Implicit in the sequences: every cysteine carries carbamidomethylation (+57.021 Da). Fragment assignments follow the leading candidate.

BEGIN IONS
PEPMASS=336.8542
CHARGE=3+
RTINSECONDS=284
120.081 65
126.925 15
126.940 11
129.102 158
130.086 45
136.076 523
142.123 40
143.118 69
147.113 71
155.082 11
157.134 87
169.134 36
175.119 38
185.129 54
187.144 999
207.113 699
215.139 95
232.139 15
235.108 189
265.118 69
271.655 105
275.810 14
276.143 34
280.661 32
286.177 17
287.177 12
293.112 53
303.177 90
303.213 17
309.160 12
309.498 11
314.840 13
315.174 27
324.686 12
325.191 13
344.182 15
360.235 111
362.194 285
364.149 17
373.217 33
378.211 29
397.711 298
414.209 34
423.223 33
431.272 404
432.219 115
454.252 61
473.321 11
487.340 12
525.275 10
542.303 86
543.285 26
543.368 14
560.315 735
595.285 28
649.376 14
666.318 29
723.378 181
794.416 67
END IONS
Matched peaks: y1 +K = 147.11; y2 +R = 303.21; y3 +G = 360.24; y4 +A = 431.27; y5 +E = 560.32; y5^2+ = 280.66; y6 +Y = 723.38; y6^2+ = 362.19; y7 +A = 794.42; y7^2+ = 397.71; y8^2+ +L = 454.25; b2 +TL = 215.14; b3 +A = 286.18; y1-H2O = 129.10; y1-NH3 = 130.09; y5-H2O = 542.30; y5-NH3 = 543.29; y5-H2O^2+ = 271.66; a2 = 187.14; LA-CO internal = 157.13; LA internal = 185.13; AY-CO internal = 207.11; AY internal = 235.11; YE-CO internal = 265.12; YE internal = 293.11; AYE internal = 364.15; EAGR internal = 414.21; imm(Y) = 136.08
Peptide: TLAYEAGRK, probability 0.99
Mods: none | Theoretical neutral mass: 1007.5400 Da | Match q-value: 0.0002 | Order taken from the database: none

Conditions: Digest: trypsin. Fragmentation = HCD.